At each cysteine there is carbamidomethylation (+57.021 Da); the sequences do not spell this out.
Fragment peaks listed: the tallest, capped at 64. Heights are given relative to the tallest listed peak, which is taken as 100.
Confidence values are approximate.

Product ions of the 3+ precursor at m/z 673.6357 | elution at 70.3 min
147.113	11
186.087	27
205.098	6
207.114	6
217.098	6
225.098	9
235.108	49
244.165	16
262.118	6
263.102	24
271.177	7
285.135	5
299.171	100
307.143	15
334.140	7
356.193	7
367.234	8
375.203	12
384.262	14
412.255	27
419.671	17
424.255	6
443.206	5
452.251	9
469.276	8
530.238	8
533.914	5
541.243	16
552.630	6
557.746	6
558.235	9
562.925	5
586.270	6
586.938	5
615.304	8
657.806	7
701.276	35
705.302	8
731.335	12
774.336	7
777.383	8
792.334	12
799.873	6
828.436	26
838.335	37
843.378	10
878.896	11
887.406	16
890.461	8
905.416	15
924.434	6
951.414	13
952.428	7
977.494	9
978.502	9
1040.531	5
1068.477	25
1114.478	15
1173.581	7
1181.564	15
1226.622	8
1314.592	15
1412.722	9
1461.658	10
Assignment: DFASHFSIYIHCSFCK (prob. 0.99)
Modifications: only the fixed ones | Elemental formula: C92H127N23O25S2 | Protein match: Zinc finger protein 280C (ZNF280C, Q8ND82) | Protein's organism: Homo sapiens | Measured neutral mass: 2017.885 Da
Ions assigned:
147.113 y1
225.098 SH internal
235.108 a2
262.118 y4-H2O 2+
263.102 b2
285.135 HF internal
307.143 y2
334.140 b3
419.671 y6 2+
443.206 FASH internal
530.238 a5
541.243 y4
557.746 y8 2+
558.235 b5
586.270 y14 3+
657.806 y10 2+
701.276 y5
705.302 b6
731.335 y11 2+
792.334 b7
799.873 y12 2+
838.335 y6
843.378 y13 2+
878.896 y14 2+
887.406 b8-H2O
905.416 b8
951.414 y7
952.428 y15 2+
1068.477 b9
1114.478 y8
1181.564 b10
1314.592 y10
1461.658 y11

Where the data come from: Species: Homo sapiens. Sample conditions: strain: U2OS; treatment: hydroxyurea; time: 2 h; extract: His10-SUMO-2 conjugate purification (denaturing). Protease for the digest: trypsin. Ions fragmented via HCD.